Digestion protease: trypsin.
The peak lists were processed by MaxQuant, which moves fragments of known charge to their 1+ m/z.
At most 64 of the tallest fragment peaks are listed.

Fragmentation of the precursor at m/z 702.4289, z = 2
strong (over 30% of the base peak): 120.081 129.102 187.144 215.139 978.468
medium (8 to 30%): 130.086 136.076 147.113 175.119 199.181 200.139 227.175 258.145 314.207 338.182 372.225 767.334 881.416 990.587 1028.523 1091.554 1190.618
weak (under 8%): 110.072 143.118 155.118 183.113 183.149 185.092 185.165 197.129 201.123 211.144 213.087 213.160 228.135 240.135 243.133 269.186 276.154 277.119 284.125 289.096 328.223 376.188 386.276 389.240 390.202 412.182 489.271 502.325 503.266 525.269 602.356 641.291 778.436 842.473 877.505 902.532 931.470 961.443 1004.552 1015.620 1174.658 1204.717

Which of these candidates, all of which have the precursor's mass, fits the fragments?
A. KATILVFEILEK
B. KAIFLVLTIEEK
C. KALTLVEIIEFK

A, sequence KATILVFEILEK. The number of matched b and y ions is 11 for A, 4 for B and 6 for C.

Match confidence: 0.99
Peak identities:
imm. F: 120.081
y1-18: 129.102
y1-17: 130.086
y1: 147.113
b2-17: 183.113
b2: 200.139
y2-18: 258.145
y2: 276.154
y3: 389.240
y4: 502.325
y6: 778.436
y7: 877.505
b8: 902.532
y8: 990.587
b9: 1015.620
y10: 1204.717